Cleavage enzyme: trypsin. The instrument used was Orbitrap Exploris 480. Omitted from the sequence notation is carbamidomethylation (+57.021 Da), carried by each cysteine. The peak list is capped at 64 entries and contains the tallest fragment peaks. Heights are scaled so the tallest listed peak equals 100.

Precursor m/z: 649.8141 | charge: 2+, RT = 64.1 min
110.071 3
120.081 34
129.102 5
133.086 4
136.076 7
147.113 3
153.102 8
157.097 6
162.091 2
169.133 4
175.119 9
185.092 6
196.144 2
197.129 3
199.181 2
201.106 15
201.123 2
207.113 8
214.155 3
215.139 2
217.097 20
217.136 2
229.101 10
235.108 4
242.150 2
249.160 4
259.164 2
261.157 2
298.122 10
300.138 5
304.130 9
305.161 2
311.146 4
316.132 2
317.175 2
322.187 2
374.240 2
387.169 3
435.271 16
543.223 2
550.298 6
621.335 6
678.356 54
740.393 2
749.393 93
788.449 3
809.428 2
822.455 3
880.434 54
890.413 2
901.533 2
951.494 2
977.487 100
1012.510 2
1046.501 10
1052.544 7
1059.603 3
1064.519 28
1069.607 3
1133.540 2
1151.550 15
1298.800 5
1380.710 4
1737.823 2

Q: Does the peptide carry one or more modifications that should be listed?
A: No.

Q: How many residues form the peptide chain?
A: Its length is 12 residues.

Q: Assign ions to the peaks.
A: [(175.119, "y1"), (322.187, "y2"), (435.271, "y3"), (550.298, "y4"), (621.335, "y5"), (678.356, "y6"), (749.393, "y7"), (880.434, "y8"), (977.487, "y9"), (1064.519, "y10"), (1151.550, "y11"), (235.108, "b2"), (305.161, "y2-17"), (1046.501, "y10-18"), (1133.540, "y11-18"), (217.097, "b2-18"), (304.130, "b3-18"), (207.113, "a2"), (157.097, "int(SP-28)"), (185.092, "int(SP)"), (201.106, "int(PM-28)"), (229.101, "int(PM)"), (298.122, "int(SPM-18)"), (300.138, "int(PMA)"), (316.132, "int(SPM)"), (387.169, "int(SPMA)"), (543.223, "int(PMAGAD)"), (120.081, "F immonium")]

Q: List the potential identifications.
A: FSSPMAGADLFR
Chance of being right: 99%